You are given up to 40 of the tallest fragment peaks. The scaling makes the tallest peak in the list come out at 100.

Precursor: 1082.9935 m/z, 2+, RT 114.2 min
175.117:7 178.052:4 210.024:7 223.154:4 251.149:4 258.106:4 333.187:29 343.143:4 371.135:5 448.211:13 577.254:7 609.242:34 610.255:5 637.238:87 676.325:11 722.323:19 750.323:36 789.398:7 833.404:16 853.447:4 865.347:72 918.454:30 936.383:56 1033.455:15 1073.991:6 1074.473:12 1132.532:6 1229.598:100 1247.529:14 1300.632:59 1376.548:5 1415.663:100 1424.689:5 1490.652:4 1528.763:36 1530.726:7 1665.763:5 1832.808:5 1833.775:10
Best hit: [-17.0265]-QMGAEHIDAPVDEIVEDSAR
ID confidence: 99%
Competing matches: none close
Calculated mass: 2163.9743 Da
Error: -0.8 ppm
Bonds covered: 14 of 19
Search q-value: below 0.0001
From protein: Glyoxalase (PA5245, Q9HTU9)
Residues: 166-185
Organism: Pseudomonas aeruginosa
Precursor neutral mass: 2163.972 Da
Interpreted peaks: 175.117: y(1); 223.154: int HI-CO; 251.149: int HI; 258.106: int GAE; 333.187: y(3); 343.143: a(4); 371.135: b(4); 448.211: y(4); 577.254: y(5); 609.242: a(6); 637.238: b(6); 676.325: y(6); 722.323: a(7); 750.323: b(7); 789.398: y(7); 833.404: y(15)++; 865.347: b(8); 918.454: y(8); 936.383: b(9); 1033.455: b(10); 1073.991: precursor-H2O++; 1074.473: precursor-NH3++; 1132.532: y(10); 1229.598: y(11); 1247.529: b(12); 1300.632: y(12); 1415.663: y(13); 1528.763: y(14); 1832.808: b(17)

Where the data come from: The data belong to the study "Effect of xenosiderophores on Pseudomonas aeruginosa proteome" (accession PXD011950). Source organism: Pseudomonas aeruginosa PAO1. The study asks how Pseudomonas aeruginosa changes its proteome when it senses siderophores made by other microbes (xenosiderophores). PAO1 was grown under iron starvation with or without different xenosiderophores, and cell lysates were analysed by shotgun proteomics in biological triplicates. Sample conditions: strain: PAO1; material: cell lysate; medium: iron-starvation medium. Protein cleavage by trypsin. Acquired on Q Exactive.